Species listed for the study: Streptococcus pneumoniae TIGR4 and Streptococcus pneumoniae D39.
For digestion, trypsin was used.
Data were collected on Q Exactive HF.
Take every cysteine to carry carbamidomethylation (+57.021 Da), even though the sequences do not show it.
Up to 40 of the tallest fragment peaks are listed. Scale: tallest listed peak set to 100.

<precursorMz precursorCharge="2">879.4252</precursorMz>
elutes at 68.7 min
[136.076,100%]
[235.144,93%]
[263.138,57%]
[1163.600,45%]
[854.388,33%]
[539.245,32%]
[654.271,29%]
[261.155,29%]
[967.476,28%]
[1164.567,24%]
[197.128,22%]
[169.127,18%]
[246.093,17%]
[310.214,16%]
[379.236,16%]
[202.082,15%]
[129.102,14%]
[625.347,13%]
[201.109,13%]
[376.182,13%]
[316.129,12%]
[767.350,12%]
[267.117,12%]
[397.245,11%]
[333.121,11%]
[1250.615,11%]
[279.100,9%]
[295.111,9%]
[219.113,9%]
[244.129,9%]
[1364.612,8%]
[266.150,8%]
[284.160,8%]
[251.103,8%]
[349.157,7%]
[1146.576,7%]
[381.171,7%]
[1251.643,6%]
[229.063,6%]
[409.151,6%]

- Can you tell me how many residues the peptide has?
  15 residues long.

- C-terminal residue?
  Residue: lysine (K).

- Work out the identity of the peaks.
  129.10 y1-H2O+; 136.08 Imm-Y; 197.13 internal PV; 202.08 internal NS; 235.14 a2+; 244.13 y2-NH3+; 261.16 y2+; 263.14 b2+; 266.15 internal SPV-H2O; 267.12 internal YM-CO; 284.16 internal SPV; 295.11 internal YM; 310.21 internal PVL; 333.12 internal MNS; 376.18 y3+; 397.25 internal SPVL; 409.15 internal YMN; 539.25 y4+; 654.27 y5+; 767.35 y6+; 854.39 y7+; 967.48 y8+; 1146.58 y10-NH3+; 1163.60 y10+; 1250.62 y11+

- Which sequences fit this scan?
  VYMNSPVLSIDYDNK
Match confidence: firm